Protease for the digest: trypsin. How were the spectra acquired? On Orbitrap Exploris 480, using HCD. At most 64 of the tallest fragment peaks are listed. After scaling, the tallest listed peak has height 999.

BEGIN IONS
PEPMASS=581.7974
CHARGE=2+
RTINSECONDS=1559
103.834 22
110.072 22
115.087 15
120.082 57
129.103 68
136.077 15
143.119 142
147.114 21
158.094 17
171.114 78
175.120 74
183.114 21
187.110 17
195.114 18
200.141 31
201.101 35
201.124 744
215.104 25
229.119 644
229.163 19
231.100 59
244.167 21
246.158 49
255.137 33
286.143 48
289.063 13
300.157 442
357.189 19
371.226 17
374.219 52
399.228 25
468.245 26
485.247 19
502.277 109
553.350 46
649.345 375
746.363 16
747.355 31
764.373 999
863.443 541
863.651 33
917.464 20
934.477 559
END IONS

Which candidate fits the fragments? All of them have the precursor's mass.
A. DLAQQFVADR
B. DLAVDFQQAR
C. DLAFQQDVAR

B (DLAVDFQQAR).

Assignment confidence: very strong, 99%
Peaks accounted for:
120.082  Imm-F
143.119  internal AV-CO
158.094  y1-NH3
171.114  internal AV
175.120  y1
187.110  internal VD-CO
201.124  a2
215.104  internal VD
229.119  b2
246.158  y2
286.143  internal AVD
300.157  b3
357.189  y3-NH3
374.219  y3
399.228  b4
485.247  y4-NH3
502.277  y4
649.345  y5
746.363  y6-H2O
764.373  y6
863.443  y7
934.477  y8